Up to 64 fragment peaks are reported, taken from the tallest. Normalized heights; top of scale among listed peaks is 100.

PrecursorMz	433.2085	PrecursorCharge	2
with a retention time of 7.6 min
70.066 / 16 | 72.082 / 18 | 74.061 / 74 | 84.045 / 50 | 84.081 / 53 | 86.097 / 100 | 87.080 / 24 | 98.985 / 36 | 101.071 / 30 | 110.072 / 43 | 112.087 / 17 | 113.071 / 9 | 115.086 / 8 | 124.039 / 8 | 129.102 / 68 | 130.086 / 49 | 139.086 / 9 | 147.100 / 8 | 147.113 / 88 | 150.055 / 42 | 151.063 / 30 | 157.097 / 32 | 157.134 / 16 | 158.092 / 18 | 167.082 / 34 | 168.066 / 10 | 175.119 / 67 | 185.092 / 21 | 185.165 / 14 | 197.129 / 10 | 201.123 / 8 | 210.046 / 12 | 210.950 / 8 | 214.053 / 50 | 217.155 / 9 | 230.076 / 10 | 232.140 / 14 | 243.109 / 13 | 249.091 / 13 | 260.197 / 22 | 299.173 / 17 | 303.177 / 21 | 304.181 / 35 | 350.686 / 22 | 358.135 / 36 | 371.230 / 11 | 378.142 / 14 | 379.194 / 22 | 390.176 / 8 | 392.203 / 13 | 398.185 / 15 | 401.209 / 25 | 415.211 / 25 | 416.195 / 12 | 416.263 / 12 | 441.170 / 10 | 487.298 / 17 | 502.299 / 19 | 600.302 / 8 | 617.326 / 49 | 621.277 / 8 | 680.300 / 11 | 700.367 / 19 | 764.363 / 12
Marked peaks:
- immonium L/I, 86.097
- y1, 147.113
- a1, 74.061
- y1-H2O, 129.102
- immonium K-NH3, 84.081
- immonium Q-NH3, 84.045
- y1-NH3, 130.086
- y5, 617.326
- int(DNQ), 358.135
- immonium Q, 101.071
- precursor-CH4SO^2+, 401.209
- y2, 260.197
- b2-CH4SO, 185.092
- y4, 502.299
- y6-CH4SO, 700.367
- b2, 249.091
- y6, 764.363
- y3-NH3, 371.230
- y5-NH3, 600.302
Putative peptide: TM[Oxidation]DNQIK, almost certain, 99%
Modifications: oxidation on M2; Calculated mass: 864.4011 Da; Mass error: +1.5 ppm; Intensity explained: 47%; Backbone bonds with an ion: 5 of 6; Taxon: Caenorhabditis elegans; Observed mass: 864.402 Da; Stretches of unproven order: N4-Q5

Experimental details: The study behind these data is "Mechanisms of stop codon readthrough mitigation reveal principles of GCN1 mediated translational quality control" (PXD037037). The study covers Caenorhabditis elegans and Homo sapiens. Proteolytic enzyme: trypsin. Precursors were fragmented using HCD; instrument: Q Exactive HF.